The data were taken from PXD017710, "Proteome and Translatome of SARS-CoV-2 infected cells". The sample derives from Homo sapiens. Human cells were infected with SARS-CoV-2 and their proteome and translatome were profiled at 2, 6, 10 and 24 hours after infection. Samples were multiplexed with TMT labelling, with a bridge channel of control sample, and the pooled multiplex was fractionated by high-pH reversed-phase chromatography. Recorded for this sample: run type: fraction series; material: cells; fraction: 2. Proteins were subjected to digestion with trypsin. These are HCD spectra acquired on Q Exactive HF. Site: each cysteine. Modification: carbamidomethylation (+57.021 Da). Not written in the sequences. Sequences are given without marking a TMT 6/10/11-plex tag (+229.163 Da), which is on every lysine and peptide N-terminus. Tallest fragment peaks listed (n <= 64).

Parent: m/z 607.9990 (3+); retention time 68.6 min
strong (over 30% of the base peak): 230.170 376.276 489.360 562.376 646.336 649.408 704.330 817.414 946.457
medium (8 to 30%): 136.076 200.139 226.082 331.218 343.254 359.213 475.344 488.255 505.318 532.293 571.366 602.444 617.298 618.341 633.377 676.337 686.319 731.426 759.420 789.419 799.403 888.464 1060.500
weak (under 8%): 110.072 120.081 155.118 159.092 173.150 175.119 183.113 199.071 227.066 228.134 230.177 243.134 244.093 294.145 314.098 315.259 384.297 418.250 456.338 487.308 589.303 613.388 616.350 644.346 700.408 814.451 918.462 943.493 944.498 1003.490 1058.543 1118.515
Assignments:
y1 +K	376.276
y2 +V	475.344
y3 +S	562.376
y4 +S	649.408
b1 +E	359.213
b2 +E	488.255
b3 +E	617.298
b4 +S	704.330
b5 +L	817.414
b6 +E	946.457
b7 +N	1060.500
b4-H2O	686.319
b5-H2O	799.403
a1	331.218
a3	589.303
a4	676.337
a5	789.419
a6	918.462
internal-NI-CO	200.139
internal-EN-H2O	226.082
internal-NI	228.134
internal-LE	243.134
internal-EN	244.093
whole tag	230.170
What it could be:
1. EEESLENISSVK (0.99)
Modified residues: only the fixed ones
Molecular formula: C72[13C]8H134N16[15N]2O29
Calculated mass: 1820.9773 Da
Precursor error: -1.2 ppm
Bonds covered: 11 of 11
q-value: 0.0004
Organism: Homo sapiens
Precursor neutral mass: 1820.975 Da
Residues the ladder does not order: none